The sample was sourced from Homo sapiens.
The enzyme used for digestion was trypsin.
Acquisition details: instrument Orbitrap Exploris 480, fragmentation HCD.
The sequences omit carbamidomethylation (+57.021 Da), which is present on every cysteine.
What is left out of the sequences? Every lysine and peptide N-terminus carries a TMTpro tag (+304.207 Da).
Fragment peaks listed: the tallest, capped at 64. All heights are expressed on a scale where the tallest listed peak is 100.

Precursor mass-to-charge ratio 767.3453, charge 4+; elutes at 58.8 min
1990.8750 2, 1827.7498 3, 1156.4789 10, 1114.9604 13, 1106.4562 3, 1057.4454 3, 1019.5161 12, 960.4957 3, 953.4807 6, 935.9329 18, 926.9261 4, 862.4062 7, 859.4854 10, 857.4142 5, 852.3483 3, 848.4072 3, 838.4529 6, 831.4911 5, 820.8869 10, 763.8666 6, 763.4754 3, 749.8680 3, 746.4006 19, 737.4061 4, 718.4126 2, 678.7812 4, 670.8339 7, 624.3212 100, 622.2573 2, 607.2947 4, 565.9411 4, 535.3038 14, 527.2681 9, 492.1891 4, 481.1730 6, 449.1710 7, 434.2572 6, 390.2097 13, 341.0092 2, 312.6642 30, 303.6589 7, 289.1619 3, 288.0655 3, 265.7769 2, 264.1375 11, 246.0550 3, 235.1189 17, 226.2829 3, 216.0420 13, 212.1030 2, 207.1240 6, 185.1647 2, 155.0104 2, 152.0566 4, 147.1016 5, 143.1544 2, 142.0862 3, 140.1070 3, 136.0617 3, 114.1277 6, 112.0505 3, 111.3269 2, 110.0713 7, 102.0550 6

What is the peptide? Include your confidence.
ETPNICPHSGENTEY(+79.97)DTIPHTNR
Estimated confidence: probable, 85%
Also possible: ETPNICPHSGENT(+79.97)EYDTIPHTNR (outside chance, 10%)
The site of the modification is ambiguous.

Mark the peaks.
624.3212 y5; 312.6642 y5²⁺; 746.4006 b4; 935.9329 b14²⁺; 235.1189 int PH; 535.3038 b2; 1114.9604 b16²⁺; 390.2097 y3; 216.0420 Imm-Y(ph); 1019.5161 b6; 264.1375 y4²⁺; 820.8869 b12²⁺; 1156.4789 b17-H2O²⁺; 859.4854 b5; 527.2681 y4; 110.0713 Imm-H; 862.4062 b13-H2O²⁺; 670.8339 b9²⁺; 303.6589 y5-H2O²⁺; 434.2572 b1; 953.4807 y8; 838.4529 y7; 207.1240 int PH-CO; 102.0550 Imm-E; 763.8666 b11²⁺; 831.4911 a5; 737.4061 y6; 607.2947 y5-NH3; 926.9261 b14-H2O²⁺; 1057.4454 b15²⁺; 289.1619 y2; 1106.4562 b16-NH3²⁺; 622.2573 int PHSGEN; 212.1030 int PN

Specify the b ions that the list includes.
b1, b2, b4, b5, b6, b9, b11, b12, b14, b15 and b16.

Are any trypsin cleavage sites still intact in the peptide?
No missed sites.

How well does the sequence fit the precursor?
Calc. m/z 767.3450, error +0.3 ppm.

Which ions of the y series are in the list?
y2, y3, y4, y5, y6, y7 and y8.